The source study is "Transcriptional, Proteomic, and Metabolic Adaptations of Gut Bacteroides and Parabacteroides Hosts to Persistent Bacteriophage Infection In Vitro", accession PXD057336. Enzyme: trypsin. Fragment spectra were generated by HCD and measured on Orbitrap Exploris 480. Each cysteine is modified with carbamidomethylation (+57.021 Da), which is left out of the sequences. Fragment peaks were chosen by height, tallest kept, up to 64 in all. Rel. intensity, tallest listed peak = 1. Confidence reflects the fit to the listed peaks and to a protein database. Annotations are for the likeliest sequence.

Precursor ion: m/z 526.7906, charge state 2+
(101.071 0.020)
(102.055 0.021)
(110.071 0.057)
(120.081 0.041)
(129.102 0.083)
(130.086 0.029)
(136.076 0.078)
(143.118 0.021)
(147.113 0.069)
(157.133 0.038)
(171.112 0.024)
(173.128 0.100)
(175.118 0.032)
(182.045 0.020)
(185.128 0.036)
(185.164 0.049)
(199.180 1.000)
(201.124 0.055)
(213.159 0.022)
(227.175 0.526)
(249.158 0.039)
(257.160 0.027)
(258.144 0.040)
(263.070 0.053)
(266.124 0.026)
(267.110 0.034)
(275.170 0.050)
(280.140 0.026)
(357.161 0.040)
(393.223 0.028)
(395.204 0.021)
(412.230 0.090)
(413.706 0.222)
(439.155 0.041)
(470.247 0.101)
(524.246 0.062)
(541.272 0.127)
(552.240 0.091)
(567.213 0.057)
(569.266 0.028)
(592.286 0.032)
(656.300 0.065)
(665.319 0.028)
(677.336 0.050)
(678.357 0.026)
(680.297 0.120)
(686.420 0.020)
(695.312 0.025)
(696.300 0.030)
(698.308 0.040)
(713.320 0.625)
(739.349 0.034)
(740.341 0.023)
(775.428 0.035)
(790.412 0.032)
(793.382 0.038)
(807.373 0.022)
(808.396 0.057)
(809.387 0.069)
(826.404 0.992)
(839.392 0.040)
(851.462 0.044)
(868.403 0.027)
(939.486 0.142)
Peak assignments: y1 +K = 147.113; y2 +Q = 275.170; y3 +H = 412.230; y4 +E = 541.272; y5 +D = 656.300; y6 +G = 713.320; y6++ = 357.161; y7 +L = 826.404; y7++ = 413.706; y8 +L = 939.486; y8++ = 470.247; b2 +LL = 227.175; y1-H2O = 129.102; y1-NH3 = 130.086; y2-H2O = 257.160; y2-NH3 = 258.144; y3-NH3 = 395.204; y4-NH3 = 524.246; y6-H2O = 695.312; y6-NH3 = 696.300; y7-H2O = 808.396; a2 = 199.180; internal LG-CO = 143.118; internal LG = 171.112; internal HQ = 266.124; internal EH = 267.110; internal GDEH = 439.155; Q immonium = 101.071; E immonium = 102.055; H immonium = 110.071
Best match: LLLGDEHQK (0.99)
Modifications: none
Chemical formula: C46H77N13O15
Monoisotopic mass: 1051.5662 Da
Precursor error: +0.4 ppm
Share of listed intensity explained: 76%
Cleavages seen: 8 of 8
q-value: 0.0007
Observed mass: 1051.567 Da
Cleavage: one end was not made by the enzyme
Order not fixed by the main ion series: none